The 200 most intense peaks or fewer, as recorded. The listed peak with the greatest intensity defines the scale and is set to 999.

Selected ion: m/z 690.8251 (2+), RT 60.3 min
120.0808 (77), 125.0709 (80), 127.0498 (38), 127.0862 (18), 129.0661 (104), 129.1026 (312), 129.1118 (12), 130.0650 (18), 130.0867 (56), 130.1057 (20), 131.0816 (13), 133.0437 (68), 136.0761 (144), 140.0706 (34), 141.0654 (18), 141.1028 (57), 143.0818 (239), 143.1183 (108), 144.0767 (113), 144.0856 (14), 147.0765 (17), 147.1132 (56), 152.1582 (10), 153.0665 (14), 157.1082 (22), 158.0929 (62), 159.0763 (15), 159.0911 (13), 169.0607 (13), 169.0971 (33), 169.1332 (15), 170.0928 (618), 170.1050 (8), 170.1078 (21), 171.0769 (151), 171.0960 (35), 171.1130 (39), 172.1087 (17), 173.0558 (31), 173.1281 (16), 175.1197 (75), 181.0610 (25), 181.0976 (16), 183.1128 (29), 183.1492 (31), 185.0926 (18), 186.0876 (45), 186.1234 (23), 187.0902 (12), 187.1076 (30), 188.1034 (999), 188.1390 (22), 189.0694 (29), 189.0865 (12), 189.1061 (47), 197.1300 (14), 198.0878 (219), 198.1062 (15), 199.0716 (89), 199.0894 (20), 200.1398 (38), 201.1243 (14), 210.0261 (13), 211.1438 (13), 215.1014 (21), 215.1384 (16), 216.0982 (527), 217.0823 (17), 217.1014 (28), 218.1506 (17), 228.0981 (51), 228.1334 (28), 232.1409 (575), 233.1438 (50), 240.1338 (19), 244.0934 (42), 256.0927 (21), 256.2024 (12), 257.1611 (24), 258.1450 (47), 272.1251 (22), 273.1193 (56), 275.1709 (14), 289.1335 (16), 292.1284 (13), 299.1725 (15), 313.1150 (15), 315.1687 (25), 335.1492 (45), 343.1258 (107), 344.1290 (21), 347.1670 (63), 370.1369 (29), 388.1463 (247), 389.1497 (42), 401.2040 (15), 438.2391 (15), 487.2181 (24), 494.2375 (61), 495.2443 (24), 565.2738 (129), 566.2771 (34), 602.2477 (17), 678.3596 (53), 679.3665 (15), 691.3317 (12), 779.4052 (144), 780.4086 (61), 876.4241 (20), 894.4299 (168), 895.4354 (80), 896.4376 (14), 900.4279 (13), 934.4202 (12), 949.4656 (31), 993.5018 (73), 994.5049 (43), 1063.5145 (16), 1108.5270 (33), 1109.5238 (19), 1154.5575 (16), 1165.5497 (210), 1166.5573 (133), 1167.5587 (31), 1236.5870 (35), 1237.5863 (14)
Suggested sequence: [Carbamidomethyl]-SAGDVDTLAFDGR [leaning]
Neutral mass: 1379.636 Da
Ions assigned: 120.0808 = immonium F | 129.0661 = internal AG | 157.1082 = y1-H2O | 158.0929 = y1-NH3 | 173.0558 = internal GD | 175.1197 = y1 | 187.1076 = internal DV-CO | 188.1034 = a2 | 189.0865 = internal DT-CO | 197.1300 = internal TL-H2O | 198.0878 = b2-H2O | 199.0716 = internal DT-H2O | 199.0894 = b2-H2O isotope | 215.1014 = internal DV | 215.1384 = internal TL | 216.0982 = b2 | 217.0823 = internal DT | 217.1014 = b2 isotope | 232.1409 = y2 | 233.1438 = y2 isotope | 244.0934 = internal AGD | 272.1251 = internal GDV | 273.1193 = b3 | 347.1670 = y3 | 370.1369 = b4-H2O | 388.1463 = b4 | 389.1497 = b4 isotope | 401.2040 = internal DTLA | 487.2181 = b5 | 494.2375 = y4 | 495.2443 = y4 isotope | 565.2738 = y5 | 566.2771 = y5 isotope | 602.2477 = b6 | 678.3596 = y6 | 679.3665 = y6 isotope | 779.4052 = y7 | 780.4086 = y7 isotope | 876.4241 = y8-H2O | 894.4299 = y8 | 895.4354 = y8 isotope | 896.4376 = y8 2nd isotope | 993.5018 = y9 | 994.5049 = y9 isotope | 1108.5270 = y10 | 1109.5238 = y10 isotope | 1165.5497 = y11 | 1166.5573 = y11 isotope | 1167.5587 = y11 2nd isotope | 1236.5870 = y12 | 1237.5863 = y12 isotope

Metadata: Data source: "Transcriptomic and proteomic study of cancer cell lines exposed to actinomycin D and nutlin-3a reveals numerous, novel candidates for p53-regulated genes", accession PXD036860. The specimen is from Homo sapiens. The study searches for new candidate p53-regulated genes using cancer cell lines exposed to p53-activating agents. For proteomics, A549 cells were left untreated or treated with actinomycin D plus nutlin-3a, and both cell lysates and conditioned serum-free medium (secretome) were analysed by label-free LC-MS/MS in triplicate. The sample: strain: A549; time: 48 h; medium: DMEM + 10% FBS 24 h, then serum-free DMEM 24 h. Digestion: trypsin. Fragmentation was carried out by HCD, with Q Exactive as the instrument.